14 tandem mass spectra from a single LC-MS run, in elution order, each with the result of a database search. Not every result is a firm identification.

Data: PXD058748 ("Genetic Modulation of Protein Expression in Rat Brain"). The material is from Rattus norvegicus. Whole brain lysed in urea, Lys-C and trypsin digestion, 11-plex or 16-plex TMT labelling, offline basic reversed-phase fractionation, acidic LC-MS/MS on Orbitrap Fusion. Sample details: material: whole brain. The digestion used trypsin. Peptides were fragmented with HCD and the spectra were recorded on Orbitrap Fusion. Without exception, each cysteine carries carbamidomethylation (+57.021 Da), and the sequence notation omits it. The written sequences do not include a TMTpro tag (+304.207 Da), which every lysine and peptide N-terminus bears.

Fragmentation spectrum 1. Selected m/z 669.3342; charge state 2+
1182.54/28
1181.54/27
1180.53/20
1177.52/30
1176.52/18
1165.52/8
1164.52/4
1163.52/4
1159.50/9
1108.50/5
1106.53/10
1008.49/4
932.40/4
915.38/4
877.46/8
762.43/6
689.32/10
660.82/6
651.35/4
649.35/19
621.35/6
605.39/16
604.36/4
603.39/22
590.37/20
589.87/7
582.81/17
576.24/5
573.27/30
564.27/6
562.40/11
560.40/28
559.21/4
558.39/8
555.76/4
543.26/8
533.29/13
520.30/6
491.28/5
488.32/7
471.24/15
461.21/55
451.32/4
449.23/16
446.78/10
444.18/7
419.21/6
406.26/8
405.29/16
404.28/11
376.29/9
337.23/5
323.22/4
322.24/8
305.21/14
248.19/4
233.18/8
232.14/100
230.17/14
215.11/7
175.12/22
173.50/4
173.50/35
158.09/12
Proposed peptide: TNEIDNDGR - confident
Protein's organism: Rattus norvegicus
Labelled peaks: 232.14 = y2 | 461.21 = y4 | 175.12 = y1 | 649.35 = b3 | 305.21 = cleaved tag | 158.09 = y1-NH3 | 689.32 = y6 | 1106.53 = b7 | 877.46 = b5 | 406.26 = b1 | 444.18 = y4-NH3 | 215.11 = y2-NH3 | 520.30 = b2 | 762.43 = b4 | 660.82 = p-NH3(2+) | 621.35 = a3 | 576.24 = y5 | 932.40 = y8 | 915.38 = y8-NH3 | 559.21 = y5-NH3

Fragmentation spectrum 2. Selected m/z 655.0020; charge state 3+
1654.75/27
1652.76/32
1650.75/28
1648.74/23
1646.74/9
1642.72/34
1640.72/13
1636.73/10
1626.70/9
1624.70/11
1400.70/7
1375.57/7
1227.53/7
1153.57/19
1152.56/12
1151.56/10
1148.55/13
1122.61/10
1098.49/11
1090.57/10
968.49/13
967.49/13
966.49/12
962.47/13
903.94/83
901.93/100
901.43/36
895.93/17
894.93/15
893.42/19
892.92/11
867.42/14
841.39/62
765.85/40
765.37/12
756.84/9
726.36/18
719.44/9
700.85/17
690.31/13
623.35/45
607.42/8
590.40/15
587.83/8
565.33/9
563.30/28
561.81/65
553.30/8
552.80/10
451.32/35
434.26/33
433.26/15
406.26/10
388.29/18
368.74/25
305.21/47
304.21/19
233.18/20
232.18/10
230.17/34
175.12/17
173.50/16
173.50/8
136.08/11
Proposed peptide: EEYDQEEERK - confident
Protein's organism: Rattus norvegicus
Labelled peaks: 561.81 = y6(2+) | 841.39 = b4 | 305.21 = cleaved tag | 451.32 = y1 | 434.26 = b1 | 563.30 = b2 | 368.74 = y3(2+) | 304.21 = y2(2+) | 726.36 = b3 | 700.85 = y8(2+) | 590.40 = y2-NH3 | 433.26 = y4(2+) | 765.37 = y9(2+) | 1098.49 = b6 | 136.08 = imm. Y | 552.80 = y6-H2O(2+) | 1122.61 = y6 | 406.26 = a1 | 756.84 = b9(2+) | 719.44 = y3-NH3 | 607.42 = y2 | 553.30 = y6-NH3(2+) | 1227.53 = b7 | 1400.70 = y8

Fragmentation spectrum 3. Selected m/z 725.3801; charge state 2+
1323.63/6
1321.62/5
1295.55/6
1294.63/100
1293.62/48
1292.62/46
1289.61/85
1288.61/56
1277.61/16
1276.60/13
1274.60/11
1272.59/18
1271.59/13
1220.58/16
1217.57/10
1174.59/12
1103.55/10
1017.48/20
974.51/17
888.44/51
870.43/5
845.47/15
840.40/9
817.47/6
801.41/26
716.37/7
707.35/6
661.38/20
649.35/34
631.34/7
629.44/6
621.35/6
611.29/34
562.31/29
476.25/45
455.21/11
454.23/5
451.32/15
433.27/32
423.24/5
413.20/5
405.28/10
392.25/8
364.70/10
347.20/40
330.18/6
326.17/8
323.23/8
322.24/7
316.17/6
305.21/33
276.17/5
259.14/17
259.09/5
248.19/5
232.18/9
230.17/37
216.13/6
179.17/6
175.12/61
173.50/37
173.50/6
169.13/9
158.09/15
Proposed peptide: QESPVEEATR - confident
Labelled peaks: 175.12 = y1 | 888.44 = y8 | 476.25 = y4 | 347.20 = y3 | 649.35 = b3 | 305.21 = cleaved tag | 433.27 = b1 | 562.31 = b2 | 801.41 = y7 | 1017.48 = y9 | 259.14 = y2-NH3 | 974.51 = b6 | 158.09 = y1-NH3 | 845.47 = b5 | 1174.59 = b8 | 455.21 = PVEE internal | 1103.55 = b7 | 405.28 = a1 | 326.17 = PVE internal | 631.34 = b3-H2O | 716.37 = p-H2O(2+) | 621.35 = a3 | 330.18 = y3-NH3 | 817.47 = a5 | 413.20 = ESPV internal | 276.17 = y2 | 870.43 = y8-H2O

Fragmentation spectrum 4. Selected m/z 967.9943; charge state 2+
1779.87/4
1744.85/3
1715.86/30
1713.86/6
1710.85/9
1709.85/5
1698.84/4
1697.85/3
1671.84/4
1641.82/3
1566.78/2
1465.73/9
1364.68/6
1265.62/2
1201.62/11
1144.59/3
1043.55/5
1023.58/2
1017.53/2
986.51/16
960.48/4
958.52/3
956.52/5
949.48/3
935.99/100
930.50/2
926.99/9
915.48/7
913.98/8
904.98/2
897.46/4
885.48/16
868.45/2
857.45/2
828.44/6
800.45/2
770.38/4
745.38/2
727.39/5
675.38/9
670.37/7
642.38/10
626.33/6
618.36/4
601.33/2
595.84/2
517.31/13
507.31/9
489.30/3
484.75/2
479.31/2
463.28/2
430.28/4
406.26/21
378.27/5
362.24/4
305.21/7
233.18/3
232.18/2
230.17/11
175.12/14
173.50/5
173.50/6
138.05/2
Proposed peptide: TTYGTSAPSM(+15.99)TSAALR - confident
Protein's organism: Rattus norvegicus
Labelled peaks: 935.99 = p-CH4SO(2+) | 406.26 = b1 | 885.48 = y9-CH4SO | 986.51 = b7 | 175.12 = y1 | 517.31 = y5 | 1201.62 = y13-CH4SO | 642.38 = a3 | 1465.73 = y15-CH4SO | 507.31 = b2 | 305.21 = cleaved tag | 670.37 = b3 | 915.48 = b6 | 1364.68 = y14-CH4SO | 828.44 = b5 | 378.27 = a1 | 956.52 = y10-CH4SO | 1043.55 = y11-CH4SO | 727.39 = b4 | 618.36 = y6 | 897.46 = b6-H2O | 430.28 = y4 | 1144.59 = y12-CH4SO | 958.52 = a7 | 949.48 = y9 | 489.30 = b2-H2O | 1265.62 = y13 | 800.45 = a5 | 601.33 = y6-NH3 | 479.31 = a2

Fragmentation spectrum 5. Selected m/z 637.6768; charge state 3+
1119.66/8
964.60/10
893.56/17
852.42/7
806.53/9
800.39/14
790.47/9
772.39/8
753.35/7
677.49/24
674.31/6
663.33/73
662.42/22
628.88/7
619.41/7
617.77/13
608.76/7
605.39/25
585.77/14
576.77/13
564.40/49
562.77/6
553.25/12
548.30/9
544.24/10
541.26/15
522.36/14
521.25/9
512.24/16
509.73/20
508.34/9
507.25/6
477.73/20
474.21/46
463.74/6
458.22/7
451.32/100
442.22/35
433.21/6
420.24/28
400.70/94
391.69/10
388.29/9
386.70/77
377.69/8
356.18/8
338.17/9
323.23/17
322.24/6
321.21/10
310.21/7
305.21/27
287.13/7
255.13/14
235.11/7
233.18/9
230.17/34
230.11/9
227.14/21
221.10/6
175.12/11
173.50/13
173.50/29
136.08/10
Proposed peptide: DQDHM(+15.99)ASELLK - confident
Protein's organism: Rattus norvegicus
Labelled peaks: 451.32 = y1 | 400.70 = b4(2+) | 663.33 = b3 | 564.40 = y2 | 474.21 = b5(2+) | 420.24 = b1 | 305.21 = cleaved tag | 677.49 = y3 | 509.73 = b6(2+) | 893.56 = y5 | 800.39 = b4 | 617.77 = b8(2+) | 553.25 = b7(2+) | 391.69 = b4-H2O(2+) | 544.24 = b7-H2O(2+) | 964.60 = y6 | 806.53 = y4 | 548.30 = b2 | 772.39 = a4 | 608.76 = b8-H2O(2+) | 674.31 = b9(2+)

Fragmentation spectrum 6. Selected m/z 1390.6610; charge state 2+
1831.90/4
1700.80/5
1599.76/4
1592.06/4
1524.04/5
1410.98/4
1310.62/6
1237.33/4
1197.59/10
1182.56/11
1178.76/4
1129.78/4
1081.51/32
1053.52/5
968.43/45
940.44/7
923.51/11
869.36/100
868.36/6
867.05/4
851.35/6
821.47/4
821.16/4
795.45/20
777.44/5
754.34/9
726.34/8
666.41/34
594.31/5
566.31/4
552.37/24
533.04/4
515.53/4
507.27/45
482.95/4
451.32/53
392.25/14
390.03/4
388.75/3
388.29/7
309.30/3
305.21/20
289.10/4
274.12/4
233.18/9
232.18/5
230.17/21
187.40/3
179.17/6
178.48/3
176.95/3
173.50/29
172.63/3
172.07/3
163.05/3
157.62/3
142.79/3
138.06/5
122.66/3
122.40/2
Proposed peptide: SDSCDVLTGACLNCQENTK - confident
Protein's organism: Rattus norvegicus
Labelled peaks: 869.36 = b5 | 451.32 = y1 | 507.27 = b2 | 968.43 = b6 | 666.41 = y3 | 1081.51 = b7 | 552.37 = y2 | 795.45 = y4 | 305.21 = cleaved tag | 392.25 = b1 | 923.51 = y5 | 1182.56 = b8 | 1197.59 = y7 | 754.34 = b4 | 726.34 = a4 | 940.44 = a6 | 851.35 = b5-H2O | 1310.62 = b10 | 594.31 = b3 | 777.44 = y4-H2O | 1053.52 = a7 | 289.10 = CQ internal | 566.31 = a3 | 274.12 = CL internal

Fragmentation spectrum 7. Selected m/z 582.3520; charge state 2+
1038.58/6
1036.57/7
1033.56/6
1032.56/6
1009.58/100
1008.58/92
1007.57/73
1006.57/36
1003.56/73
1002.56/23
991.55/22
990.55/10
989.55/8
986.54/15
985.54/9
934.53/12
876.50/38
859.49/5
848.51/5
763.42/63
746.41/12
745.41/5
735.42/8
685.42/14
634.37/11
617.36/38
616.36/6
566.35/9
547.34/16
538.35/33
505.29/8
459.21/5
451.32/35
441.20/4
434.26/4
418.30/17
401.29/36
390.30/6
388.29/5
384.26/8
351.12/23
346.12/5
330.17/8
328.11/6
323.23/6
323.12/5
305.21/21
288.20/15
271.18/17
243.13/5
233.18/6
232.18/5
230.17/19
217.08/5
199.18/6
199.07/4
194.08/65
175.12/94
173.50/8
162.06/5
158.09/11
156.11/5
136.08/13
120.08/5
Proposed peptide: LESELLR - leaning / LESELIR - doubtful
Labelled peaks under the best match: 175.12 = y1 | 763.42 = b4 | 876.50 = b5 | 617.36 = y5 | 401.29 = y3 | 305.21 = cleaved tag | 418.30 = b1 | 271.18 = y2-NH3 | 547.34 = b2 | 288.20 = y2 | 746.41 = y6 | 634.37 = b3 | 158.09 = y1-NH3 | 330.17 = SEL internal | 384.26 = y3-NH3 | 735.42 = a4 | 390.30 = a1 | 616.36 = b3-H2O | 328.11 = ESE-H2O internal | 346.12 = ESE internal | 848.51 = a5 | 459.21 = ESEL internal | 745.41 = b4-H2O

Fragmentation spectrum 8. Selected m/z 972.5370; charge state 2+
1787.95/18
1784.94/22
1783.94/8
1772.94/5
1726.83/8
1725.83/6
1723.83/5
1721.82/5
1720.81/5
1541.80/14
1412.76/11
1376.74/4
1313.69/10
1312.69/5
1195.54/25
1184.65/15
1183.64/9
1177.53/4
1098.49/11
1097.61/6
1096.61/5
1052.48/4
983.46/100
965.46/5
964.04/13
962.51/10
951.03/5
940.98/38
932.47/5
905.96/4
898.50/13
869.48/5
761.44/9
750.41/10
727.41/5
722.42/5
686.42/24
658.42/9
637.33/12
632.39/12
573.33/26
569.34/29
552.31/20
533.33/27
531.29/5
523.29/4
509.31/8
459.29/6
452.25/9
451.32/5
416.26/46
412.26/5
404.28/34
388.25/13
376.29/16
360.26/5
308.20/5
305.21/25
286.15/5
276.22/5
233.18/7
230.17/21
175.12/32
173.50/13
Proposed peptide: VEVESGGLAAGTPPLSR - confident
Protein's organism: Rattus norvegicus
Labelled peaks: 404.28 = b1 | 175.12 = y1 | 569.34 = y5 | 533.33 = b2 | 305.21 = cleaved tag | 552.31 = y5-NH3 | 376.29 = a1 | 964.04 = p-NH3(2+) | 632.39 = b3 | 962.51 = b7 | 1183.64 = y13 | 761.44 = b4 | 1097.61 = y12 isotope | 1312.69 = y14 | 727.41 = y7 | 869.48 = y9 | 1096.61 = y12 | 308.20 = PPL internal

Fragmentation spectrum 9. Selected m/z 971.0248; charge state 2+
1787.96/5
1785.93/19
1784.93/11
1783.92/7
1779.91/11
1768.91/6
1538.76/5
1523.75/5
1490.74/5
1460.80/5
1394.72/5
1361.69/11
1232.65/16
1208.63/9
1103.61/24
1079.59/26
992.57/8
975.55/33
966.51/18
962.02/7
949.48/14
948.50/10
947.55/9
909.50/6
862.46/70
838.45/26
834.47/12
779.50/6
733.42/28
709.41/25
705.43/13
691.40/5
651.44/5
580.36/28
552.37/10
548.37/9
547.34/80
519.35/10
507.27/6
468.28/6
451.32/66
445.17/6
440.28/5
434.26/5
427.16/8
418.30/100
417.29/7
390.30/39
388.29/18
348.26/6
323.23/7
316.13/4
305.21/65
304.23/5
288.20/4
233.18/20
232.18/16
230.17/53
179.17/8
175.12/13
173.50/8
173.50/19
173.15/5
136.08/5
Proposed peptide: LEWELQEEEK - confident
Protein's organism: Rattus norvegicus
Labelled peaks: 418.30 = b1 | 547.34 = b2 | 862.46 = b4 | 451.32 = y1 | 305.21 = cleaved tag | 390.30 = a1 | 975.55 = b5 | 580.36 = y2 | 733.42 = b3 | 1079.59 = y6 | 838.45 = y4 | 709.41 = y3 | 1103.61 = b6 | 966.51 = y5 | 1232.65 = b7 | 949.48 = y5-NH3 | 705.43 = a3 | 834.47 = a4 | 1361.69 = b8 | 519.35 = a2 | 948.50 = y5-H2O | 1208.63 = y7 | 947.55 = a5 | 427.16 = EWE-H2O internal | 962.02 = p-H2O(2+) | 445.17 = EWE internal | 691.40 = y3-H2O | 1394.72 = y8 | 1490.74 = b9 | 1523.75 = y9 | 316.13 = EW internal

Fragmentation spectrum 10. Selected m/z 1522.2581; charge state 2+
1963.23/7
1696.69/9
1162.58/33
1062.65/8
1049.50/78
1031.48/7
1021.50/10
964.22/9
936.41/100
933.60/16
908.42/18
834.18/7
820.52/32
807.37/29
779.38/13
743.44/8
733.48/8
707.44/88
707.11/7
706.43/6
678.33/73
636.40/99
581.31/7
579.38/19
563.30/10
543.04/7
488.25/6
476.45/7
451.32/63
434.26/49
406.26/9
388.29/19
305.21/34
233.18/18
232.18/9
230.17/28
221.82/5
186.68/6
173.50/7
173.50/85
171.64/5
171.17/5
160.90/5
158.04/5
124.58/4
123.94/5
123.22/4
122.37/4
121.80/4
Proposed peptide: EEDEELLGTNDSDETELLAGQK - confident
Protein's organism: Rattus norvegicus
Labelled peaks: 936.41 = b5 | 636.40 = y3 | 707.44 = y4 | 1049.50 = b6 | 678.33 = b3 | 451.32 = y1 | 434.26 = b1 | 305.21 = cleaved tag | 1162.58 = b7 | 820.52 = y5 | 807.37 = b4 | 579.38 = y2 | 908.42 = a5 | 933.60 = y6 | 779.38 = a4 | 563.30 = b2 | 1021.50 = a6 | 406.26 = a1 | 1062.65 = y7 | 1031.48 = b6-H2O

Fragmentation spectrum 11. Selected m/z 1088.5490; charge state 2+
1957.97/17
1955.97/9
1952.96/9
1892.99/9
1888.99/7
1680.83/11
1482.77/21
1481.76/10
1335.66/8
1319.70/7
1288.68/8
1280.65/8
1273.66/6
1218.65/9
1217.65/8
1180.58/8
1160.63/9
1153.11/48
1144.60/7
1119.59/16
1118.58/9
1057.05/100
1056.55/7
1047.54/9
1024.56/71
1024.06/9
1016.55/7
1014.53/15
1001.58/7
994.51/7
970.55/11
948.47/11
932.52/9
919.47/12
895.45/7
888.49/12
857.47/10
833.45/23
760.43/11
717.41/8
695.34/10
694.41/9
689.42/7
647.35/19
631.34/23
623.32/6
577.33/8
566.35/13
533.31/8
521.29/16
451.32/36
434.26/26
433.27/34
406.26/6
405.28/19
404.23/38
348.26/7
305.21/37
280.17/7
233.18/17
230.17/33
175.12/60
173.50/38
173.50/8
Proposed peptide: QM(+15.99)DYTVGEVPISFVDR - confident
Labelled peaks: 175.12 = y1 | 305.21 = cleaved tag | 433.27 = b1 | 833.45 = y7 | 631.34 = b3-CH4SO | 405.28 = a1 | 695.34 = b3 | 1481.76 = y13 | 932.52 = y8 | 1118.58 = y10 | 1218.65 = y11 isotope | 1180.58 = b8-CH4SO | 1217.65 = y11 | 895.45 = b5-CH4SO | 1056.55 = p-CH4SO(2+) | 994.51 = b6-CH4SO | 623.32 = y5

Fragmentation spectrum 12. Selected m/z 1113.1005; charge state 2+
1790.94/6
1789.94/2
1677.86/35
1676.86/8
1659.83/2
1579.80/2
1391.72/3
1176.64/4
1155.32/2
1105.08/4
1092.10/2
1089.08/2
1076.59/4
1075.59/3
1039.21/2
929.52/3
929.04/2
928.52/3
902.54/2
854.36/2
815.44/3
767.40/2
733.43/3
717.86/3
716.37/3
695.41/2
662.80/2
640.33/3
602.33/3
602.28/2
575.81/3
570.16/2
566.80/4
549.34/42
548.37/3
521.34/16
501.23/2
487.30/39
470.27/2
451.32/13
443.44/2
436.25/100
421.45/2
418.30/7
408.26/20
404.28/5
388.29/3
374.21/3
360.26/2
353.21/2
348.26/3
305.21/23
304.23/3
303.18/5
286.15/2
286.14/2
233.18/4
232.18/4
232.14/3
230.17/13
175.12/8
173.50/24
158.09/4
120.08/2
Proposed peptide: MIPSTSQTFLVNDLAAGR - confident
Protein's organism: Rattus norvegicus
Labelled peaks: 436.25 = b1 | 549.34 = b2 | 487.30 = y5 | 305.21 = cleaved tag | 408.26 = a1 | 521.34 = a2 | 175.12 = y1 | 1676.86 = y16 | 303.18 = y3 | 158.09 = y1-NH3 | 1176.64 = y11 | 815.44 = y8 | 1391.72 = y13 | 716.37 = y7 | 232.14 = y2 | 602.33 = y6 | 374.21 = y4 | 733.43 = b4 | 929.52 = y9 isotope | 928.52 = y9 | 1075.59 = y10 | 1659.83 = y16-NH3 | 286.15 = y3-NH3 | 1789.94 = y17 | 120.08 = imm. F | 501.23 = PSTSQ internal | 1579.80 = y15 | 470.27 = y5-NH3 | 286.14 = PST internal | 602.28 = PSTSQT internal

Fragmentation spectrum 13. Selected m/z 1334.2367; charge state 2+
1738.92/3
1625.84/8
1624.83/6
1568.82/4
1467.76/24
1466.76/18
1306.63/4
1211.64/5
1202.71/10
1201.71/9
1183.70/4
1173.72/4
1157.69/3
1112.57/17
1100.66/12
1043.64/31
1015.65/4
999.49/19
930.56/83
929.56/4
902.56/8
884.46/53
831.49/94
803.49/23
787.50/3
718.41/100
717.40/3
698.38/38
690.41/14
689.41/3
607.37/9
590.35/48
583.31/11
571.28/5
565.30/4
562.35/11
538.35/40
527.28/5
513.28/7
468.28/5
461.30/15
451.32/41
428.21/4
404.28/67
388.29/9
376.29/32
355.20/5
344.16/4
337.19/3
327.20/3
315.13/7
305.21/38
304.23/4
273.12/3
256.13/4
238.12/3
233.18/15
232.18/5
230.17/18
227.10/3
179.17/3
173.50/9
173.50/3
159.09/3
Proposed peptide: VGEQIVIGTPGTVLDWCSK - confident
Labelled peaks: 718.41 = b4 | 831.49 = b5 | 930.56 = b6 | 404.28 = b1 | 884.46 = y4 | 590.35 = b3 | 451.32 = y1 | 538.35 = y2 | 305.21 = cleaved tag | 698.38 = y3 | 376.29 = a1 | 1043.64 = b7 | 1467.76 = y10 isotope | 803.49 = a5 | 999.49 = y5 | 1466.76 = y10 | 1112.57 = y6 | 461.30 = b2 | 690.41 = a4 | 1100.66 = b8 | 562.35 = a3 | 583.31 = PGTVLD internal | 1202.71 = b9 isotope | 1201.71 = b9 | 902.56 = a6 | 1625.84 = y12 isotope | 315.13 = GEQ internal | 1624.83 = y12 | 468.28 = PGTVL internal | 355.20 = PGTV internal | 1211.64 = y7 | 256.13 = GTP internal | 428.21 = GEQI internal | 1015.65 = a7 | 1173.72 = a9 | 1183.70 = b9-H2O | 238.12 = GTP-H2O internal | 159.09 = imm. W

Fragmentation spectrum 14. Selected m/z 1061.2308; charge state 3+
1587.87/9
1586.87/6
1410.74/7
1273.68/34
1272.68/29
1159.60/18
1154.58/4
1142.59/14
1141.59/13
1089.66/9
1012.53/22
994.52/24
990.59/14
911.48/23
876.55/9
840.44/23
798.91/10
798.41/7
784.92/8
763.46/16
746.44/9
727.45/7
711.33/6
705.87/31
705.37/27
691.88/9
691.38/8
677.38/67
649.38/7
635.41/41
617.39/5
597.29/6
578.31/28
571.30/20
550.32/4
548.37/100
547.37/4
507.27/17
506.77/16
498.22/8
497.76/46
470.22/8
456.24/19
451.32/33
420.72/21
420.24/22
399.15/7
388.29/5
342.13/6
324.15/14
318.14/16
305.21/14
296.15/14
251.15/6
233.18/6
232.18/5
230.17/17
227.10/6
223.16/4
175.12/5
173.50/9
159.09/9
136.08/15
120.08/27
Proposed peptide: DSAVYATFLHWPEDGVVNLQSPK - confident
Labelled peaks: 548.37 = y2 | 677.38 = b4 | 635.41 = y3 | 1273.68 = b9 isotope | 451.32 = y1 | 705.87 = b10(2+) isotope | 1272.68 = b9 | 578.31 = b3 | 120.08 = imm. F | 705.37 = b10(2+) | 994.52 = b7-H2O | 911.48 = b6 | 840.44 = b5 | 1012.53 = b7 | 420.24 = b1 | 1159.60 = b8 | 507.27 = b2 | 763.46 = y4 | 136.08 = imm. Y | 296.15 = HW-CO internal | 990.59 = y6 | 324.15 = HW internal | 305.21 = cleaved tag | 1142.59 = b8-H2O isotope | 1141.59 = b8-H2O | 798.91 = b11(2+) isotope | 1587.87 = y12 isotope | 159.09 = imm. W | 1089.66 = y7 | 876.55 = y5 | 746.44 = y4-NH3 | 498.22 = PEDGV internal | 798.41 = b11(2+) | 649.38 = a4 | 399.15 = PEDG internal | 597.29 = PEDGVV internal | 1586.87 = y12 | 251.15 = LH internal | 342.13 = PED internal | 227.10 = PE internal | 617.39 = y3-H2O | 223.16 = LH-CO internal | 550.32 = a3